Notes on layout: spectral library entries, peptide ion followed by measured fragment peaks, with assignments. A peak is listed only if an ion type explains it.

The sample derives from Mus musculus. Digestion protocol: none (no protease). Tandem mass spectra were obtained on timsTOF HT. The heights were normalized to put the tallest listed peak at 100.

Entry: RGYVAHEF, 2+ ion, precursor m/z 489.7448
(277.117,7%) "y2-H2O"
(295.128,2%) "y2"
(342.680,22%) "b6++"
(377.195,4%) "b3"
(398.690,2%) "b7-NH3++"
(407.205,16%) "b7++"
(432.187,5%) "y3"
(448.268,8%) "a4"
(459.243,2%) "b4-NH3"
(476.263,19%) "b4"
(480.740,5%) "parent-H2O++"
(519.306,30%) "a5"
(530.274,6%) "b5-NH3"
(547.299,100%) "b5"
(656.366,12%) "a6"
(684.359,24%) "b6"
Estimated confidence: almost certain, 99%

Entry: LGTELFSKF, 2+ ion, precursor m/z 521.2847
(294.181,21%) "y2"
(363.204,20%) "y3-H2O"
(381.211,53%) "y3"
(383.191,34%) "b4-H2O"
(401.208,16%) "b4"
(427.724,15%) "y7-NH3++"
(455.734,34%) "y8-H2O++"
(496.278,17%) "b5-H2O"
(510.271,11%) "y4-H2O"
(528.281,56%) "y4"
(641.366,88%) "y5"
(770.407,27%) "y6"
(871.461,27%) "y7"
(910.465,11%) "y8-H2O"
(928.477,100%) "y8"
Estimated confidence: almost certain, 99%

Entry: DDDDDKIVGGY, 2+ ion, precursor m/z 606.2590
(239.100,91%) "y2"
(346.090,20%) "b3"
(395.192,35%) "y4"
(461.118,33%) "b4"
(576.149,56%) "b5"
(686.225,24%) "b6-H2O"
(704.238,50%) "b6"
(751.391,36%) "y7"
(799.312,31%) "b7-H2O"
(817.323,100%) "b7"
(866.430,39%) "y8"
(916.388,88%) "b8"
(955.408,26%) "b9-H2O"
(973.413,23%) "b9"
(981.457,55%) "y9"
(1030.418,35%) "b10"
Estimated confidence: almost certain, 99%

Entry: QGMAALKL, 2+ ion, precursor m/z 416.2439
(243.172,12%) "y2-NH3"
(260.194,47%) "y2"
(300.099,21%) "b3-NH3"
(370.159,19%) "b4-H2O"
(371.142,23%) "b4-NH3"
(373.278,19%) "y3"
(407.236,44%) "parent-H2O++"
(441.190,80%) "b5-H2O"
(442.177,45%) "b5-NH3"
(444.319,76%) "y4"
(515.358,90%) "y5"
(554.278,100%) "b6-H2O"
(646.396,33%) "y6"
(703.412,14%) "y7"
Estimated confidence: almost certain, 99%